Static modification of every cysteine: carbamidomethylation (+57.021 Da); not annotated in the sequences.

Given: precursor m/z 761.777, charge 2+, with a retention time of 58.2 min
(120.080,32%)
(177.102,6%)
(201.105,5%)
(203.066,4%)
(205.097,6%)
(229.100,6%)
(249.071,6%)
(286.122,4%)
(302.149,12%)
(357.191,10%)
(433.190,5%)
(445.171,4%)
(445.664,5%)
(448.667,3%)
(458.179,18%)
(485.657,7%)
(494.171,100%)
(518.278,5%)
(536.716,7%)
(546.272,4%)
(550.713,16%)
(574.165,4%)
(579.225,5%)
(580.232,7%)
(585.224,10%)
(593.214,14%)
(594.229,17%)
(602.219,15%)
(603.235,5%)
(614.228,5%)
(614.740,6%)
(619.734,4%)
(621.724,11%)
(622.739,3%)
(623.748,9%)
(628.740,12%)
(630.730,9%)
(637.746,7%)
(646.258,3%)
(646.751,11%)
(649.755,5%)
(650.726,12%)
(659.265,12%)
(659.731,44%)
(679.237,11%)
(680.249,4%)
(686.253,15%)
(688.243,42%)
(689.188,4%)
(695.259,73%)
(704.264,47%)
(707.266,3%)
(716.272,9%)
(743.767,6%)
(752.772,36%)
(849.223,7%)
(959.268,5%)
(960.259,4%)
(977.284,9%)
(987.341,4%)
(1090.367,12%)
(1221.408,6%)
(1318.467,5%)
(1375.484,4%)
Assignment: FGPMIQCDLSSDD with a calcium ion in place of two protons (+37.947 Da); the site is not settled
Confidence in the match: likely, 75%
Neutral mass: 1521.539 Da
Interpreted peaks: {"Imm-F": 120.080, "a2": 177.102, "b2": 205.097, "y2": 249.071, "GPM internal": 286.122, "b3": 302.149, "b4": 433.190, "a5": 518.278, "b5": 546.272, "y6": 689.188, "precursor-H2O++": 752.772, "y7": 849.223, "y8-H2O": 959.268, "y8-NH3": 960.259, "y8": 977.284, "b8": 987.341, "y9": 1090.367, "y10": 1221.408, "y11": 1318.467, "y12": 1375.484}

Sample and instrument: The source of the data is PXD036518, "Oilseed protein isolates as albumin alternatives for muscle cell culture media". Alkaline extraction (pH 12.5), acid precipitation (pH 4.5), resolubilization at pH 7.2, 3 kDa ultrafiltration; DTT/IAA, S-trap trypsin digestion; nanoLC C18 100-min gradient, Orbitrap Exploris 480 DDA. The sample: organism: Glycine max; material: soybean protein isolate; extract: alkaline extraction, acid precipitation, soluble at pH 7.2, ultrafiltration 3 kDa. Enzymatic digestion was performed using trypsin. Fragmentation by HCD; spectra measured on Orbitrap Exploris 480.